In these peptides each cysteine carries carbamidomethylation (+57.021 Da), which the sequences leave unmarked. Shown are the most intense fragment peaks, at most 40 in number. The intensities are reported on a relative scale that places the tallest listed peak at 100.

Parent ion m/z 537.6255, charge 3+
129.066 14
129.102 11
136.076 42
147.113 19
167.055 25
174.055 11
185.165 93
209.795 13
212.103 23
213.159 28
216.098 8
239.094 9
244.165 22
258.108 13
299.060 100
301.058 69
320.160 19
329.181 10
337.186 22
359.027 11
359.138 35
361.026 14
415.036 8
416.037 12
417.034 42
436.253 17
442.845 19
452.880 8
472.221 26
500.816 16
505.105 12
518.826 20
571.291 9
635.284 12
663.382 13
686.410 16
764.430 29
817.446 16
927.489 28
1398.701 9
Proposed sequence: LVPNM(+15.99)LYTNLVW(+3.99)K
Probability: 85%
Not ruled out: nothing close
Chemical formula: C75H119N17O20S
Calculated monoisotopic mass: 1609.8538 Da
Intensity explained: 46%
Order not fixed by the main ion series: L1-V2, P3-M5, N9-L10
Annotated peaks: 129.102 is y1-H2O, 136.076 is imm Y, 147.113 is y1, 185.165 is a2, 213.159 is b2, 320.160 is y2-NH3, 329.181 is internal TNL, 337.186 is y2, 359.138 is internal PNM(+15.99), 436.253 is y3, 472.221 is internal PNM(+15.99)L, 571.291 is b5, 635.284 is internal PNM(+15.99)LY, 663.382 is y5, 764.430 is y6, 927.489 is y7, 1398.701 is y11

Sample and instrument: Source species: Nitrososphaera viennensis EN76. Sample conditions: strain: EN76; material: membrane fraction; medium: freshwater medium with ammonium chloride and pyruvate; setting: continuous bioreactor culture; extract: n-dodecyl-beta-D-maltoside solubilised membrane proteins, gel bands. The peptides result from digestion with trypsin. The peptides were measured on Q Exactive HF. Peaks come from MaxQuant's processed lists, in which most multiply charged fragments are given as 1+.